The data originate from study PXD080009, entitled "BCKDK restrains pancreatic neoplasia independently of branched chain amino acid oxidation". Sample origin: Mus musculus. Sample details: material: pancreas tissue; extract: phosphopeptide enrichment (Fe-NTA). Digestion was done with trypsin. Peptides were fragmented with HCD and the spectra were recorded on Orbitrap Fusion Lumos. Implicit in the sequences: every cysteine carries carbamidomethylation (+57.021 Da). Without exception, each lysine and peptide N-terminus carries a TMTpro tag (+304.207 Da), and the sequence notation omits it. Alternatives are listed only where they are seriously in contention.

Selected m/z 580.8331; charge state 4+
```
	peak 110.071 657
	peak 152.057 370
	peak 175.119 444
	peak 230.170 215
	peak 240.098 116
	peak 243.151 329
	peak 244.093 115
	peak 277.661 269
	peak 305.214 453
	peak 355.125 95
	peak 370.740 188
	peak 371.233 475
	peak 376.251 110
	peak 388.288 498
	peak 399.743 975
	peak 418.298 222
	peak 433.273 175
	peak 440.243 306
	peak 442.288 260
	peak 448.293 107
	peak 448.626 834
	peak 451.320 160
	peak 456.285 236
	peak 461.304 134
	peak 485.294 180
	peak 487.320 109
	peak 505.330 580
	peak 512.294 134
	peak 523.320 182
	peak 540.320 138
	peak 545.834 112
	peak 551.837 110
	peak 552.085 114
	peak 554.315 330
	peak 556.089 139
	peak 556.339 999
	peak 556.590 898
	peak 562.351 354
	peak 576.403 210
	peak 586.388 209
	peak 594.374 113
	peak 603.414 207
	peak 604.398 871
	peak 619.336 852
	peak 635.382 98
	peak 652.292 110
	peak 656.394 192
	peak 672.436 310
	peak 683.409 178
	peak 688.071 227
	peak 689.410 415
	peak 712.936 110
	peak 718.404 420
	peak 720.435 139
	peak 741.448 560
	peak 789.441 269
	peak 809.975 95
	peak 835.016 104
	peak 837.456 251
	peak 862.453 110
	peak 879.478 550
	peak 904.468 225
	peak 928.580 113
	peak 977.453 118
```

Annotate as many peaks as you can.
y1: 175.119
y4: 485.294
y4^2: 243.151
y5: 652.292
y8: 977.453
b1: 418.298
b2: 505.330
b3: 604.398
b4^2: 371.233
b5^2: 399.743
b6^2: 456.285
b7^2: 672.436
b7^3: 448.626
b10^2: 835.016
y5-H3PO4: 554.315
y5-H3PO4^2: 277.661
y8-H3PO4: 879.478
y8-H3PO4^2: 440.243
y9-H3PO4^2: 656.394
y10-H3PO4^2: 712.936
y12-H3PO4^2: 809.975
b2-H2O: 487.320
b3-H2O: 586.388
a3: 576.403
p-H3PO4^4: 556.339
internal GLK: 603.414
imm. H: 110.071
whole tag: 305.214
p-H3PO4^4+i: 556.590

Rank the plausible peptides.
LSVHGLKPLDS(ph)PGRR
Confidence: 99%

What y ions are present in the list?
y1, y4, y5 and y8.

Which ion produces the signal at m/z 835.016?
m/z 835.016 is labelled b10^2, which refers to the first 10 residues (LSVHGLKPLD), charge 2+.